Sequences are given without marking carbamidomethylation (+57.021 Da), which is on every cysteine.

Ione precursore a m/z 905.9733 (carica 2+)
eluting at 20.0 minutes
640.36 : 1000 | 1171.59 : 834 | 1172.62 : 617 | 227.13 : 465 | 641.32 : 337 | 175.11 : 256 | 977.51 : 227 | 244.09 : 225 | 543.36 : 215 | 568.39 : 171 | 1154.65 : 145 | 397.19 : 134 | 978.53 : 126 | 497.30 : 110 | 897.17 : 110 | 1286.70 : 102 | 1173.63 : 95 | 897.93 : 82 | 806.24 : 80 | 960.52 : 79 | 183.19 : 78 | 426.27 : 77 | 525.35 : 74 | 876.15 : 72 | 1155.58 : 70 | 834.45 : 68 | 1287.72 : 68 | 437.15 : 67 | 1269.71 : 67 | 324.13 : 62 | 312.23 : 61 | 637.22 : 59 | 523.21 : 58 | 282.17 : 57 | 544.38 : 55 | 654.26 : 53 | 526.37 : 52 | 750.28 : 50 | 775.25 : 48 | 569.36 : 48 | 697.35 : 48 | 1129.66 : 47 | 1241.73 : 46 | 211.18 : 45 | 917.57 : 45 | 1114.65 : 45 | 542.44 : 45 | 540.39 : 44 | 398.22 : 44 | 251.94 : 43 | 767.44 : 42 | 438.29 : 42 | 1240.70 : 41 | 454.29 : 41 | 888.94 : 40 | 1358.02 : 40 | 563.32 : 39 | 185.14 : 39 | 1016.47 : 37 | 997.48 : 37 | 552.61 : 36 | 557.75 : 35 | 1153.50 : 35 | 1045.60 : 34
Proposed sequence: SRPLAN(deam)GHPILNNNHR, 0.99
Monoisotopic mass: 1809.9347 Da | Mass error: -1.4 ppm | Backbone bonds with an ion: 11 of 15 | Protein match: Ceramide synthase 2 (CERS2, Q96G23) | Position in protein: 362-377 | Species: Homo sapiens | Stretches of unproven order: S1-R2, P3-L4, P9-I10
Peak assignments:
y(1) 175.11
b(2)-NH3 227.13
b(2) 244.09
y(2) 312.23
b(3)-NH3 324.13
b(4)-NH3 437.15
b(4) 454.29
a(5) 497.30
y(4)-NH3 523.21
b(5) 525.35
y(4) 540.39
y(9)^2 557.75
y(5)-NH3 637.22
b(6) 640.36
b(6) isotope 641.32
y(5) 654.26
b(7) 697.35
y(6) 767.44
b(8) 834.45
p-H2O^2 897.17
y(8)-NH3 960.52
y(8) 977.51
y(8) isotope 978.53
y(9) 1114.65
a(11) 1129.66
y(10)-NH3 1154.65
y(10)-NH3 isotope 1155.58
y(10) 1171.59
y(10) isotope 1172.62
y(11)-NH3 1269.71
y(11) 1286.70
y(11) isotope 1287.72

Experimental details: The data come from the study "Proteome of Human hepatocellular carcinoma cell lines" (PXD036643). The sample was sourced from Homo sapiens. Sample details: run type: fraction series; strain: HCCLM3; material: cultured cells; health: hepatocellular carcinoma; medium: DMEM with 10% fetal bovine serum; extract: whole-cell lysate tryptic peptides, high-pH reversed-phase fractionated; fraction: 4. The digestion used trypsin. Instrument used: Q Exactive HF. Fragmentation used: HCD. Fragment tolerance: 0.5 m/z.